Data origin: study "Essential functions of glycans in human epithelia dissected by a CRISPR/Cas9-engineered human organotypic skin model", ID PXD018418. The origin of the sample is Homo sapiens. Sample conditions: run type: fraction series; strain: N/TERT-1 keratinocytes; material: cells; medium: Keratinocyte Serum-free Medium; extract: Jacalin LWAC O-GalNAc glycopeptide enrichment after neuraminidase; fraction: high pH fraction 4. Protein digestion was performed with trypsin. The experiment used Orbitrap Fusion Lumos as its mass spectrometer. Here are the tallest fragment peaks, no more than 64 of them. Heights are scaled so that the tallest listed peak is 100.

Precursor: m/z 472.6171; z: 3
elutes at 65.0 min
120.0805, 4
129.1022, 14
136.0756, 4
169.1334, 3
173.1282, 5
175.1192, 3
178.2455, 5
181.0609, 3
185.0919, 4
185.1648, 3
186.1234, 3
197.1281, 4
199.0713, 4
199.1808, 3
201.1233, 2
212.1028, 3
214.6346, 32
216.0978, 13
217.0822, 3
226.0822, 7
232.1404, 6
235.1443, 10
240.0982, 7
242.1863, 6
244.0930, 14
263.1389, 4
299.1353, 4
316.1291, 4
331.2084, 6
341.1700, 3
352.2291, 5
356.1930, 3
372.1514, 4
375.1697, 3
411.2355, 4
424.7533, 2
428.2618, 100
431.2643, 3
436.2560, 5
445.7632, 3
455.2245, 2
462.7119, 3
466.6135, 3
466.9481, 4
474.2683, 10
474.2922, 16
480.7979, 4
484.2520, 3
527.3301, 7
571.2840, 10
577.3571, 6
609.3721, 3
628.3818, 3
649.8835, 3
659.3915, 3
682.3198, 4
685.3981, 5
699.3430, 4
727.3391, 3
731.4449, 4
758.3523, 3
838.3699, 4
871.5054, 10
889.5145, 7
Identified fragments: 175.1192: y1 +R, 232.1404: y2 +G, 331.2084: y3 +V, 428.2618: y4 +P, 214.6346: y4++, 527.3301: y5 +V, 628.3818: y6 +T, 685.3981: y7 +G, 577.3571: y12++, 263.1389: b2 +VY, 731.4449: b7, 889.5145: b9 +GT, 411.2355: y4-NH3, 649.8835: y13-H2O++, 871.5054: b9-H2O, 436.2560: b9-H2O++, 235.1443: a2, 466.6135: precursor-H2O+++, 169.1334: internal-VP-CO, 173.1282: internal-TV-CO, 197.1281: internal-VP, 201.1233: internal-TV, 242.1863: internal-KI, 136.0756: Y immonium, 466.9481: precursor-H2O+++ 13C
Potential peptides:
1. VYKIGGIGTVPVGR | 0.99
Modified residues: none | Elemental formula: C65H110N18O17 | Calculated mass: 1414.8296 Da | Precursor error: -0.1 ppm | Cleavages seen: 8 of 13 | Measured neutral mass: 1414.829 Da | Residues the ladder does not order: V1-Y2, K3-I7